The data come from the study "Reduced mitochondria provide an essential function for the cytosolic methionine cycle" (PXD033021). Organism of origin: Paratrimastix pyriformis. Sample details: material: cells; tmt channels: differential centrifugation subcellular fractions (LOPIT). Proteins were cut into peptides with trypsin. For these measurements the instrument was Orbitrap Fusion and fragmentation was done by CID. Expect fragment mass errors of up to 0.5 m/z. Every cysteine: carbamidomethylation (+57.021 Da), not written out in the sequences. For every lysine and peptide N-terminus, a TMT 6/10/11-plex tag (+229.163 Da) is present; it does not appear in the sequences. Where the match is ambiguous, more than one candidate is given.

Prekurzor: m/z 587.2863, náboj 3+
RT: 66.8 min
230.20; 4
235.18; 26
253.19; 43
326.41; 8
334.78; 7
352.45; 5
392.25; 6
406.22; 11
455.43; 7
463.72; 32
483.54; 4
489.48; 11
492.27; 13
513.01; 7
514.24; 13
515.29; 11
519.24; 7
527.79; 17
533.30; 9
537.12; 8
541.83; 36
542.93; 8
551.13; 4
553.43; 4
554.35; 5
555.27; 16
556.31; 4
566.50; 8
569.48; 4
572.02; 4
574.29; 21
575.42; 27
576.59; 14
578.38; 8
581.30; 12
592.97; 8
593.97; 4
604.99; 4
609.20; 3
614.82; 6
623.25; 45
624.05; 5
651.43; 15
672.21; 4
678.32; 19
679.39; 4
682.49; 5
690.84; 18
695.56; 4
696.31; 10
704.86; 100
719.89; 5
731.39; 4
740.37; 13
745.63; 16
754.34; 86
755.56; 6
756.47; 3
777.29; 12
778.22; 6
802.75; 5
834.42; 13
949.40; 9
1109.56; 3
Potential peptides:
- AVNHCDGVYYVPH, probability 0.99
Formula: C76[13C]4H115N20[15N]O22S
Calculated monoisotopic mass: 1758.8351 Da
Error: +1.1 ppm
Share of listed intensity explained: 64%
Cleavages seen: 9 of 12
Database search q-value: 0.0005
Protein's organism: Paratrimastix pyriformis
Specificity: one end was not made by the enzyme
Order taken from the database: A1-N3, P12-H13
Assigned peaks:
- b10(2+), 704.86
- b11(2+), 754.34
- b9(2+), 623.25
- y2, 253.19
- b8(2+), 541.83
- b6(2+), 463.72
- y2-H2O, 235.18
- y5, 678.32
- y9(2+), 555.27
- b11-H2O(2+), 745.63
- b4, 651.43
- y7, 834.42
- b7(2+), 492.27
- b3, 514.24
- y6, 777.29
- p-H2O(3+), 581.30
- b5(2+), 406.22
- b10-NH3(2+) or b10-H2O(2+), 696.31
- y8, 949.40
- b4(2+), 326.41
- y6 13C, 778.22
- y5 13C, 679.39
- y9, 1109.56